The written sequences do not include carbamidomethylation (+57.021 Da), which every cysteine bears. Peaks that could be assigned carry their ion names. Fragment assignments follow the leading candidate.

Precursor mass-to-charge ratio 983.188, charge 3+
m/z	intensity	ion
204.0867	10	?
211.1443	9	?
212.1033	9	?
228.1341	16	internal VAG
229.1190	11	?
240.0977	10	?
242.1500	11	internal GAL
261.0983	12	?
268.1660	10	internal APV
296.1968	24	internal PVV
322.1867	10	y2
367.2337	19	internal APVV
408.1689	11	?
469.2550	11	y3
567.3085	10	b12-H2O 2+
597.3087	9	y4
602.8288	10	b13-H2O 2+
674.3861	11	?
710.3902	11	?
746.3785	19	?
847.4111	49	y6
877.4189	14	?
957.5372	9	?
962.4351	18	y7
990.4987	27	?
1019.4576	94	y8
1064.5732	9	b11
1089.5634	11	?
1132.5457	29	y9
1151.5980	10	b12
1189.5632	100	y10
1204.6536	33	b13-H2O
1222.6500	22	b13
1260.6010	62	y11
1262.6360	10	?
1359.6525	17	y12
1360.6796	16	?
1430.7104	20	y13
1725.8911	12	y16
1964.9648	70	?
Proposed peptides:
#1 YPHLVAGALAASAPVVAVAGLGDSYQFFR, 0.99
Intensity explained: 69%
Bonds covered: 14 of 28
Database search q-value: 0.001
Measured neutral mass: 2946.542 Da
Stretches of unproven order: Y1-A11, P14-V16, S24-Y25, F28-R29

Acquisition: Organism(s): Mus musculus. Sample details: strain: NOD; material: pancreatic islets. Protein digestion was performed with trypsin. The mass spectrometer used for acquisition was timsTOF. Where isotope peaks gave a fragment's charge, it was converted to its singly charged m/z.